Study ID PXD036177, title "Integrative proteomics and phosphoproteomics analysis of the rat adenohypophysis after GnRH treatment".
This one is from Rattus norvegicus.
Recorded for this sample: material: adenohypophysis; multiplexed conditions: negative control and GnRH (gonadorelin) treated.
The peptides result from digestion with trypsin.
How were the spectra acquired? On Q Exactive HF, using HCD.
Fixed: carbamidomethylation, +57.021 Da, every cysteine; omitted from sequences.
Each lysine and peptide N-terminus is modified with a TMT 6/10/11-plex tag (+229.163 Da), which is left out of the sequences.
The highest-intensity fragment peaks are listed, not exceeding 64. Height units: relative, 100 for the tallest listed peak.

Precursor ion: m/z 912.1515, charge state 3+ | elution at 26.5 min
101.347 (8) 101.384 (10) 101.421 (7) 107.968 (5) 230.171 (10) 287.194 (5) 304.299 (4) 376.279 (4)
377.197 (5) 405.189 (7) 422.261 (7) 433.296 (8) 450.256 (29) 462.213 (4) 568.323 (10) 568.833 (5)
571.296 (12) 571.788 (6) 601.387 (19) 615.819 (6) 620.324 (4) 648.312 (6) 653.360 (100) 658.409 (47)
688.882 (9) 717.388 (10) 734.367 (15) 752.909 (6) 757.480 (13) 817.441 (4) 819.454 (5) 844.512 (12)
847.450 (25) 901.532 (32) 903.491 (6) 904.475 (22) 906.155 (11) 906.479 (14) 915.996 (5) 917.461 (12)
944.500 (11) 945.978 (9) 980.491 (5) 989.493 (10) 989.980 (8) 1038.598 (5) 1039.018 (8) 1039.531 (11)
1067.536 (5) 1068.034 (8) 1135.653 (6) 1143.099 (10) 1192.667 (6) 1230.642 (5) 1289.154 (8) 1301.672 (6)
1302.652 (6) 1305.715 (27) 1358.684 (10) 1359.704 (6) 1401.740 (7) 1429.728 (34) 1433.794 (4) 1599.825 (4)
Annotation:
376.279,y(1) +K
433.296,y(2) +G
601.387,y(4) +PA
658.409,y(5) +G
757.480,y(6) +V
844.512,y(7) +S
901.532,y(8) +G
1038.598,y(9) +H
1135.653,y(10) +P
568.323,y(10)++
1192.667,y(11) +G
1305.715,y(12) +P(+15.99)
653.360,y(12)++
688.882,y(13)++ +A
1433.794,y(14) +G
717.388,y(14)++
752.909,y(15)++ +A
915.996,y(19)++
944.500,y(20)++ +G
1143.099,y(24)++
287.194,b(1) +G
450.256,b(2) +Y
620.324,b(4) +P(+15.99)G
734.367,b(5) +N
847.450,b(6) +I
904.475,b(7) +G
1230.642,b(11)
1301.672,b(12) +A
1358.684,b(13) +G
1429.728,b(14) +A
1599.825,b(16) +P(+15.99)G
917.461,b(18)++ +PH
945.978,b(19)++ +G
989.493,b(20)++ +S
1039.018,b(21)++ +V
1067.536,b(22)++ +G
1359.704,y(13)-NH3
980.491,b(20)-H2O++
422.261,a(2)
819.454,a(6)
1401.740,a(14)
906.155,p-H2O+++
906.479,p-NH3+++
405.189,int(P(+15.99)GPH)
462.213,int(P(+15.99)GPHG)
230.171,whole tag
1068.034,b(22)++ iso1
Assignment: GYP(+15.99)GNIGPTGAAGAP(+15.99)GPHGSVGPAGK
P(correct): 0.70
Next best: none
Precursor neutral mass: 2733.433 Da